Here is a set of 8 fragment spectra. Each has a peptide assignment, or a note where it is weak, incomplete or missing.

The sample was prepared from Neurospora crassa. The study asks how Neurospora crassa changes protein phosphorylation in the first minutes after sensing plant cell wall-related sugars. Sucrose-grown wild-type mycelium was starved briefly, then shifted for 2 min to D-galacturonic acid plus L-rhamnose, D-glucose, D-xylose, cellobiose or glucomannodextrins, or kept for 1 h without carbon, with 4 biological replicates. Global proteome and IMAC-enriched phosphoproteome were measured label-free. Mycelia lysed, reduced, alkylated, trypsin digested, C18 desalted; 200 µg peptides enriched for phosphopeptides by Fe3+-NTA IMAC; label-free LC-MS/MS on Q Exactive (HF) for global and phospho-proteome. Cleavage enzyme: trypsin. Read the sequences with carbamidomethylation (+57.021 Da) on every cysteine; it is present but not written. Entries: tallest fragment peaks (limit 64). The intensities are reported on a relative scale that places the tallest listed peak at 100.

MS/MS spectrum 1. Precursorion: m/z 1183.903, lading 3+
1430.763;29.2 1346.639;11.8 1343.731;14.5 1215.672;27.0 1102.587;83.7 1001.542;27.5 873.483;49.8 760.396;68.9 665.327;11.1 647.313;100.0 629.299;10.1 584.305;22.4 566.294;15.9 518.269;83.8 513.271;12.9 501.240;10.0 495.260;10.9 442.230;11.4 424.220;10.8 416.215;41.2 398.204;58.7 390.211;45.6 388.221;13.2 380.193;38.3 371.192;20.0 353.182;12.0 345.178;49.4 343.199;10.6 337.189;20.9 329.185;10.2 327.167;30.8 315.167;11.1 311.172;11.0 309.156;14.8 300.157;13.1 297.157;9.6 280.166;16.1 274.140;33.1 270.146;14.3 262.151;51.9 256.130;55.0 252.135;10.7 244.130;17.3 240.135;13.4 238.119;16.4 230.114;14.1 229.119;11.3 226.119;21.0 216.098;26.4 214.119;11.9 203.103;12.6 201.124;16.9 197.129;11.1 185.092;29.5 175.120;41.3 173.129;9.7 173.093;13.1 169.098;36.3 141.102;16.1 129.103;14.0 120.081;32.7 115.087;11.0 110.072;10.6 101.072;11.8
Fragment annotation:
175.120,y1 +R
262.151,y2 +S
390.211,y3 +Q
518.269,y4 +Q
647.313,y5 +E
760.396,y6 +L
873.483,y7 +L
1001.542,y8 +Q
1102.587,y9 +T
1215.672,y10 +I
1343.731,y11 +Q
1430.763,y12 +S
203.103,b2 +TT
274.140,b3 +A
345.178,b4 +A
416.215,b5 +A
513.271,b6 +P
584.305,b7 +A
501.240,y4-NH3
629.299,y5-H2O
185.092,b2-H2O
256.130,b3-H2O
327.167,b4-H2O
398.204,b5-H2O
495.260,b6-H2O
566.294,b7-H2O
388.221,a5
141.102,int(AP-CO)
169.098,int(AP)
173.093,int(TA)
173.129,int(SL-CO)
201.124,int(SL)
214.119,int(NV)
216.098,int(SQ)
226.119,int(TAA-H2O)
229.119,int(VE)
230.114,int(TQ)
240.135,int(AAP)
244.130,int(TAA)
300.157,int(VEA)
311.172,int(AAAP)
315.167,int(TAAA)
329.185,int(LSQ)
337.189,int(APAP)
343.199,int(QIT)
353.182,int(LEQ-H2O)
371.192,int(LEQ)
424.220,int(PAPAS)
101.072,imm Q
Sequences that fit:
* TTAAAPAPASTAS(+79.97)PSSGNVEASLSQITQLLEQQSR (50%)
* TTAAAPAPAS(+79.97)TASPSSGNVEASLSQITQLLEQQSR (15%)
* TTAAAPAPASTASPSSGNVEAS(+79.97)LSQITQLLEQQSR (15%)
* TTAAAPAPAST(+79.97)ASPSSGNVEASLSQITQLLEQQSR (10%)
Protein match: Coronin (crn, Q7RXM4); Taxon: Neurospora crassa

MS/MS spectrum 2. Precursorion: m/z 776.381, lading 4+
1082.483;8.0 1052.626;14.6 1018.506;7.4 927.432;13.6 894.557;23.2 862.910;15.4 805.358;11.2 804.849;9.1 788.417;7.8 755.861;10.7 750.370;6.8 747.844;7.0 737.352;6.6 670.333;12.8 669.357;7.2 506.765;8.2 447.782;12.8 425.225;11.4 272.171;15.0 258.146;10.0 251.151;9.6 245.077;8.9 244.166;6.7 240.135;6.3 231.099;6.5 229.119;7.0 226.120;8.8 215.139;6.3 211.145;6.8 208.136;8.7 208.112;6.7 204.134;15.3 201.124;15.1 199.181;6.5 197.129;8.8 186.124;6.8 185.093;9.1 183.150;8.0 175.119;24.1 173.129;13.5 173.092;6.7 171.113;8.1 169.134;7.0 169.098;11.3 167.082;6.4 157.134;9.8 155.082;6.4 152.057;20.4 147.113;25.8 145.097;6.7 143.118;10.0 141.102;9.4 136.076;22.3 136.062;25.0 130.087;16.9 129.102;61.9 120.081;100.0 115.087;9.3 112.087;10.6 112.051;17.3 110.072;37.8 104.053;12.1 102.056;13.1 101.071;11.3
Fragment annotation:
147.113,y1 +K
204.134,y2 +G
894.557,y8
447.782,y8(2+)
1052.626,y10 +GT
804.849,b14(2+)
129.102,y1-H2O
130.087,y1-NH3
186.124,y2-H2O
425.225,b4-H3PO4
670.333,b12-H3PO4(2+)
755.861,b14-H3PO4(2+)
862.910,b16-H3PO4(2+)
927.432,b17-H3PO4(2+)
240.135,int(VGT-H2O)
258.146,int(VGT)
101.071,imm Q
102.056,imm E
112.087,imm R-NH3
805.358,b14(2+) isotope
Sequences that fit:
* RANT(+79.97)IRDWATGDGNVDEVGTPQRPIVGK (60%)
* RANTIRDWAT(+79.97)GDGNVDEVGTPQRPIVGK (30%)
Protein match: Kelch domain-containing protein (NCU10360, A7UWF1); Taxon: Neurospora crassa

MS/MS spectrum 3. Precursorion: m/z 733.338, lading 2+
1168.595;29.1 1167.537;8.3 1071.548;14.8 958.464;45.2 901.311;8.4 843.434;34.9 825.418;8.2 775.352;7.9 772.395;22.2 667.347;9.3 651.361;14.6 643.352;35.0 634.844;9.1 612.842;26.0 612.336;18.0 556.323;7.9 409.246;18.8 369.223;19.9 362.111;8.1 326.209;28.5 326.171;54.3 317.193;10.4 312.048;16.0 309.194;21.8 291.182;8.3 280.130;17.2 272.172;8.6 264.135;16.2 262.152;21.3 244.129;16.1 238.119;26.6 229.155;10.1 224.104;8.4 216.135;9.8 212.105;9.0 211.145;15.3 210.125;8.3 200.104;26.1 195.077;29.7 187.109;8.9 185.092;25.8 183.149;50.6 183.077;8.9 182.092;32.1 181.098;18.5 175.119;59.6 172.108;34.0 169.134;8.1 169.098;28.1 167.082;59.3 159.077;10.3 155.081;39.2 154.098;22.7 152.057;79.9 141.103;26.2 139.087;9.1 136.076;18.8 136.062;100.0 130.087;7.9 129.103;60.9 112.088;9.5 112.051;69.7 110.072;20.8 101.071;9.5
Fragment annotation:
175.119,y1 +R
317.193,y3 +AA
200.104,b2 +QA
556.323,y6-H3PO4
643.352,y7-H3PO4
772.395,y8-H3PO4
843.434,y9-H3PO4
958.464,y10-H3PO4
1071.548,y11-H3PO4
1168.595,y12-H3PO4
182.092,b2-H2O
183.077,b2-NH3
280.130,b3-NH3
101.071,a1
172.108,a2
326.171,int(PLD)
112.088,imm R-NH3
Sequences that fit:
* QAPLDAESGS(+79.97)IAAR (70%)
* QAPLDAES(+79.97)GSIAAR (30%)
Protein match: DUF221 domain-containing protein (NCU06986, V5INW6); Taxon: Neurospora crassa

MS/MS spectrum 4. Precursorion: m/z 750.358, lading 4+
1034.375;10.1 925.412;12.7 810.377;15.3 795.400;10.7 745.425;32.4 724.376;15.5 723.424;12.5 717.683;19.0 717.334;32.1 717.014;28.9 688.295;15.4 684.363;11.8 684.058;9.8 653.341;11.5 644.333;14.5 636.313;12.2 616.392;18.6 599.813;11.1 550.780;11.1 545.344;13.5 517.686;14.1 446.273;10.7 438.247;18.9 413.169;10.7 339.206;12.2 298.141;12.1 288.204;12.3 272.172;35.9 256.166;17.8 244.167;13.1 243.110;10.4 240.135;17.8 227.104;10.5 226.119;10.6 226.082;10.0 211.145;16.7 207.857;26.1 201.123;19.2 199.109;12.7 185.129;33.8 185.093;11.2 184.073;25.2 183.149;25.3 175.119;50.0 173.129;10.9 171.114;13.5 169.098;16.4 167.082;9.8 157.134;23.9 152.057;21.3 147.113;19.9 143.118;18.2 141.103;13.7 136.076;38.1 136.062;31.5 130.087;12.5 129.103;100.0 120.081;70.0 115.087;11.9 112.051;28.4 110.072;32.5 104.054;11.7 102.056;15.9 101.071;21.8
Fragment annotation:
175.119,y1 +R
810.377,y7
925.412,y8 +D
243.110,b2 +QN
636.313,b13(2+)
226.082,b2-NH3
101.071,a1
102.056,imm E
136.076,imm Y
Sequences that fit:
* QNSTATKEPSVAGT(+79.97)PLQIAVDSAQEYGR (25%)
* QNS(+79.97)TATKEPSVAGTPLQIAVDSAQEYGR (15%)
* QNSTATKEPS(+79.97)VAGTPLQIAVDSAQEYGR (5%)
* QNST(+79.97)ATKEPSVAGTPLQIAVDSAQEYGR (5%)

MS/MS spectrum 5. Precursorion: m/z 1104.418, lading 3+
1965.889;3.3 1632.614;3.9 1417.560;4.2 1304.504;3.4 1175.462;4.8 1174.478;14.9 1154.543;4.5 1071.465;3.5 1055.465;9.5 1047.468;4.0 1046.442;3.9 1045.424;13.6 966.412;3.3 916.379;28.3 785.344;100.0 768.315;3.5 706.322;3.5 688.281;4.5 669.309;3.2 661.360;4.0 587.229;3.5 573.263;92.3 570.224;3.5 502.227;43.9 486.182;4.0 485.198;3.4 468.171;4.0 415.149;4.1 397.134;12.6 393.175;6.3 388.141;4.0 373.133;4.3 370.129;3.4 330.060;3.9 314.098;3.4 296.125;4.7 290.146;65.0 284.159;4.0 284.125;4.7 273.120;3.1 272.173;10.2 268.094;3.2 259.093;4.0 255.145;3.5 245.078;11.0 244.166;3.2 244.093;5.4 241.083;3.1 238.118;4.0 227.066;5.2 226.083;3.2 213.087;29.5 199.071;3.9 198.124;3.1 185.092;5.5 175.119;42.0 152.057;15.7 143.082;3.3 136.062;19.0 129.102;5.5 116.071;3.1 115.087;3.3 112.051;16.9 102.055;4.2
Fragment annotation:
175.119,y1 +R
290.146,y2 +D
502.227,y4 +PD
573.263,y5 +A
688.281,y6 +D
785.344,y7 +P
393.175,y7(2+)
916.379,y8 +M
1045.424,y9 +E
1174.478,y10 +E
1417.560,y12 +NE
245.078,b2 +ED
273.120,y2-NH3
388.141,y3-NH3
485.198,y4-NH3
768.315,y7-NH3
227.066,b2-H2O
314.098,b3-H2O
415.149,b4-H2O
486.182,b5-H2O
587.229,b6-H2O
102.055,a1
185.092,int(PD-CO)
213.087,int(PD)
226.083,int(NE-H2O)
241.083,int(EE-H2O)
244.093,int(NE)
259.093,int(EE)
284.125,int(PDA)
373.133,int(NEE)
Sequences that fit:
* EDSTATGSKETT(+79.97)PDVGS(+79.97)ANEEEMPDAPDDR (15%)
* EDSTATGS(+79.97)KETT(+79.97)PDVGSANEEEMPDAPDDR (10%)
* EDSTATGS(+79.97)KETTPDVGS(+79.97)ANEEEMPDAPDDR (10%)
* EDSTAT(+79.97)GSKETT(+79.97)PDVGSANEEEMPDAPDDR (10%)

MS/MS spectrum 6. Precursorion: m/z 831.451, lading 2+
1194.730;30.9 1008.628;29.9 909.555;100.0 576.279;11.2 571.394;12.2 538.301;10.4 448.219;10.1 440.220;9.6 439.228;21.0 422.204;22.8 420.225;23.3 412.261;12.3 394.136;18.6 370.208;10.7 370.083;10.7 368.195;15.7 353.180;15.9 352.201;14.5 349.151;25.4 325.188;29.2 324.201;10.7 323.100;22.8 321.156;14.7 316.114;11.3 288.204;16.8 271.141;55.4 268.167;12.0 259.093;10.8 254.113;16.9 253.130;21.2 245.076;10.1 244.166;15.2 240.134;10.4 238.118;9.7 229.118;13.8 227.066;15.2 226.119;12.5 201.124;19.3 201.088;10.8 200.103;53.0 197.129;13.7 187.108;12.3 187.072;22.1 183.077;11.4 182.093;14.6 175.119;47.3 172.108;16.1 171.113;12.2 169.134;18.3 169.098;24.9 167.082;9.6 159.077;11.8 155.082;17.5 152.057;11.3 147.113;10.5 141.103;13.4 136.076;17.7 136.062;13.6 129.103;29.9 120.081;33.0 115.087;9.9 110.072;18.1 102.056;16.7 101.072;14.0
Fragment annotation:
175.119,y1 +R
288.204,y2 +I
571.394,y5 +ALV
200.103,b2 +QA
271.141,b3 +A
370.208,b4 +V
909.555,y9-H3PO4
1008.628,y10-H3PO4
1194.730,y12-H3PO4
182.093,b2-H2O
183.077,b2-NH3
253.130,b3-H2O
254.113,b3-NH3
352.201,b4-H2O
353.180,b4-NH3
439.228,b5-H2O
440.220,b5-NH3
538.301,b6-H2O
101.072,a1
172.108,a2
169.098,int(VS-H2O)
169.134,int(VP-CO)
171.113,int(AV)
187.108,int(VS)
197.129,int(VP)
Sequences that fit:
* QAAVSVVPTAS(+79.97)ALVIR (65%)
* QAAVSVVPT(+79.97)ASALVIR (30%)
Protein match: Large ribosomal subunit protein uL11 (rpl-12, Q9C285); Taxon: Neurospora crassa

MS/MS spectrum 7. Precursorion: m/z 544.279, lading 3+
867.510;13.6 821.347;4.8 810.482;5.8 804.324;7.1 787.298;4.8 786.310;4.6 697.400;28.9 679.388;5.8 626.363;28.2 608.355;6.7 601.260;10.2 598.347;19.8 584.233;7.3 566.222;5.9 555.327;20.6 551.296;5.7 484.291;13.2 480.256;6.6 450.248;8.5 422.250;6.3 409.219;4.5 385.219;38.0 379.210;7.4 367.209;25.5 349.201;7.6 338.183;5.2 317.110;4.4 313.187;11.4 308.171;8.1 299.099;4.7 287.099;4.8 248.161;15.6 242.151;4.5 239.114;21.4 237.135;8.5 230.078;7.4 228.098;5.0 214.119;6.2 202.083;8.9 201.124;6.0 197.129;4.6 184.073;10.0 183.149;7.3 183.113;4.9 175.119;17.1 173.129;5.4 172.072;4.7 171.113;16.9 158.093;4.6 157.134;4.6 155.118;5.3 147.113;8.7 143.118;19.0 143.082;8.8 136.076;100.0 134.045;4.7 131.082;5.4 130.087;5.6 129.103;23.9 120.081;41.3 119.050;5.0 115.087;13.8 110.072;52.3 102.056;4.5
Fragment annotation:
147.113,y1 +K
248.161,y2 +T
385.219,y3 +H
484.291,y4 +V
555.327,y5 +A
626.363,y6 +A
697.400,y7 +A
349.201,y7(2+)
810.482,y8 +L
867.510,y9 +G
171.113,b2 +LG
601.260,b6
821.347,b8 +YG
129.103,y1-H2O
130.087,y1-NH3
367.209,y3-H2O
608.355,y6-H2O
679.388,y7-H2O
584.233,b6-NH3
804.324,b8-NH3
143.118,a2
115.087,int(AA-CO)
143.082,int(AA)
172.072,int(GN)
184.073,int(SN-H2O)
202.083,int(SN)
214.119,int(AAA)
230.078,int(ND)
237.135,int(VH)
239.114,int(HT)
242.151,int(GLA)
287.099,int(GND)
299.099,int(NDS-H2O)
308.171,int(AVH)
313.187,int(GLAA)
317.110,int(NDS)
338.183,int(VHT)
379.210,int(AAVH)
409.219,int(AVHT)
110.072,imm H
136.076,imm Y
Sequences that fit:
* LGNDSNYGLAAAVHTK (99%)
Modifications: none; Calculated monoisotopic mass: 1629.8111 Da; Matched intensity: 76%; Backbone bonds with an ion: 11 of 15; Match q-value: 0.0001; Protein match: Aldehyde dehydrogenase (NCU03415, Q1K5E9); Taxon: Neurospora crassa; Order not fixed by the main ion series: L1-G2, N3-N6

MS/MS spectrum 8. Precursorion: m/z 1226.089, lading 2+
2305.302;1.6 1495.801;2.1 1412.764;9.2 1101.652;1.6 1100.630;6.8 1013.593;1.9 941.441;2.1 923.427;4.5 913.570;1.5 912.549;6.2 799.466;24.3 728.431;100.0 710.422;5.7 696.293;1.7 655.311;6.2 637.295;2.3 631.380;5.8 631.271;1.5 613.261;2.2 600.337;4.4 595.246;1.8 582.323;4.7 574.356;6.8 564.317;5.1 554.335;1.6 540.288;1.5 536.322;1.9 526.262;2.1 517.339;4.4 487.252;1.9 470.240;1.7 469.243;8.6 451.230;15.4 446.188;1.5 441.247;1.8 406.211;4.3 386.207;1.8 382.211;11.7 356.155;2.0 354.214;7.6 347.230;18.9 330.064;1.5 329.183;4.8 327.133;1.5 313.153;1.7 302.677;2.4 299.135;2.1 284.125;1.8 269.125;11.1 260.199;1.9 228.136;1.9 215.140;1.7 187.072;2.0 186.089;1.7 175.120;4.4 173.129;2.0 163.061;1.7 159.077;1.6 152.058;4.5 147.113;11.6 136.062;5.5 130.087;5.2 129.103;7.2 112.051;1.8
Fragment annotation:
147.113,y1 +K
260.199,y2 +I
347.230,y3 +S
517.339,y5 +GI
574.356,y6 +G
631.380,y7 +G
728.431,y8 +P
799.466,y9 +A
912.549,y10 +L
1013.593,y11 +T
1100.630,y12 +S
1412.764,y15 +PSQ
228.136,b3 +GGI
329.183,b4 +T
386.207,b5 +G
487.252,b6 +T
129.103,y1-H2O
130.087,y1-NH3
710.422,y8-H2O
1495.801,y16-H3PO4
469.243,b6-H2O
526.262,b7-H2O
655.311,b8-H2O
941.441,b11-H3PO4
159.077,int(TG)
186.089,int(GQ)
187.072,int(GE)
215.140,int(IT)
269.125,int(PGGG)
313.153,int(PSQ)
382.211,int(PGGGI)
Sequences that fit:
* GGITGTGEGQT(+79.97)PSQSTLAPGGGISIK (95%)
Modifications: phosphorylation on T11; Calculated monoisotopic mass: 2450.1690 Da; Matched intensity: 73%; Backbone bonds with an ion: 16 of 25; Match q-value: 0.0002; Protein match: Mediator of RNA polymerase II transcription subunit 16 (MED16, Q7SCK1); Taxon: Neurospora crassa; Order not fixed by the main ion series: G1-I3, G7-T11, P12-Q14, G22-I23